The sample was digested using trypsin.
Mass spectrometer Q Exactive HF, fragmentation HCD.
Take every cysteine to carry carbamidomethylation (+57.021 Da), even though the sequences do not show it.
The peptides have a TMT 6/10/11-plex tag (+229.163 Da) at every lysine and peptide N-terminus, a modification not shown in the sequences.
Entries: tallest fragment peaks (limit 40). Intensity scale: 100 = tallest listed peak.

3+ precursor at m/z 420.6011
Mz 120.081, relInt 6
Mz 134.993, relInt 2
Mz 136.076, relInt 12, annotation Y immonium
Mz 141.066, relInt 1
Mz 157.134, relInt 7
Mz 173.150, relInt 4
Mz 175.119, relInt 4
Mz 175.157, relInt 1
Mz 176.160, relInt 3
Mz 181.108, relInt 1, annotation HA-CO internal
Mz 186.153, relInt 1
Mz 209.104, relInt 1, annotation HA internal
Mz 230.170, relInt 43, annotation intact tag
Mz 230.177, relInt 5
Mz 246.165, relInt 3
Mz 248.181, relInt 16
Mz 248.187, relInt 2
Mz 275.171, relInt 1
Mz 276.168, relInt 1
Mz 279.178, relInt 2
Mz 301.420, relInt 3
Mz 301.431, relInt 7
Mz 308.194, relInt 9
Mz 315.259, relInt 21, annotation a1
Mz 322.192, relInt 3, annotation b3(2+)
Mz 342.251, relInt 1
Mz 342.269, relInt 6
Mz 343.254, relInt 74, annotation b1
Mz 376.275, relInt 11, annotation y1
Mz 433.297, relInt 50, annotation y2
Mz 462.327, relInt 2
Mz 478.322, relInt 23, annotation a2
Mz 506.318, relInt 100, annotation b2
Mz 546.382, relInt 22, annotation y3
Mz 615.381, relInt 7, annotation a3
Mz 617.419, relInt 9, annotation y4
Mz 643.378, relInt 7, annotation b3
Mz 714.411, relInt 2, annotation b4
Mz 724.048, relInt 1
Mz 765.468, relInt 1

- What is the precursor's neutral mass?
  1258.781 Da. Working: subtract the proton mass 1.00728 from the m/z, then multiply by 3.

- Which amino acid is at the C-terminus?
  Lysine, i.e. K.

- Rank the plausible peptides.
  LYHALGK (prob. 99%)

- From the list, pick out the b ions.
  b1, b2, b3 and b4.

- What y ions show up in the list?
  y1, y2, y3 and y4.

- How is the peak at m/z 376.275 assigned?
  The peak at m/z 376.275 belongs to y1, i.e. the last residue (K), charge 1+.